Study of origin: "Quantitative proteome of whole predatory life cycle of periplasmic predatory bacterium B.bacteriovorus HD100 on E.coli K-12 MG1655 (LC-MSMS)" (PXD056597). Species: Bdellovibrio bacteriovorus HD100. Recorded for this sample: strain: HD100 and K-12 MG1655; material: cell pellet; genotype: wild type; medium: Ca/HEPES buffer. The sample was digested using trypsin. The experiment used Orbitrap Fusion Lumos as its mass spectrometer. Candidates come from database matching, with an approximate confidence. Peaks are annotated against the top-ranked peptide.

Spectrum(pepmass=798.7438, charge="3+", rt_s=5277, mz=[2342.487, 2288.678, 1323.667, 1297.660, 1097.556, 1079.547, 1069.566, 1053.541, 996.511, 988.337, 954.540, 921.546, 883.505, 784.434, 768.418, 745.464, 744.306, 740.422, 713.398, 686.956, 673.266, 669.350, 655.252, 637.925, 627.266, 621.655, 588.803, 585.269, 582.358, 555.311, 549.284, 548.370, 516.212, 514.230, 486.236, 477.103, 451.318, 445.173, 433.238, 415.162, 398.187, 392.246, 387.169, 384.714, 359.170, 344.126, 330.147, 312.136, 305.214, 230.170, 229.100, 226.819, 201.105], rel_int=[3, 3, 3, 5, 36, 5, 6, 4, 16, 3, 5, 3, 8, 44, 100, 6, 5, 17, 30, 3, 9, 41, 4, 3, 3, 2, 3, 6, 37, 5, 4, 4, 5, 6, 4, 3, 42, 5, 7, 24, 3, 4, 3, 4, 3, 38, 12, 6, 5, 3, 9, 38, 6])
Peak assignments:
451.318,y1
582.358,y2
713.398,y3
784.434,y4
883.505,y5
954.540,y6
1069.566,y7
1297.660,y9
392.246,b1
555.311,b2
669.350,b3
768.418,b4
996.511,b6
1097.556,b7
1079.547,b7-H2O
740.422,a4
201.105,int PM-CO
229.100,int PM
312.136,int PMT-H2O
330.147,int PMT
344.126,int PMD
415.162,int PMDA
445.173,int TPMD
514.230,int PMDAV
585.269,int PMDAVA
673.266,int PMTPMD
305.214,intact tag
Proposed peptide: [TMTpro]-SYNVPMTPMDAVAMMK[TMTpro]
Confidence in the match: very high
Mods: a TMTpro tag on the N-terminus and a TMTpro tag on K16 | Formula: C92[13C]14H174N20[15N]4O29S4 | Calculated monoisotopic mass: 2393.2112 Da | Mass error: -0.7 ppm | Explained intensity: 81% | Bond coverage: 13 of 15 | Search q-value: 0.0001 | Taxon: Bdellovibrio bacteriovorus | Measured neutral mass: 2393.210 Da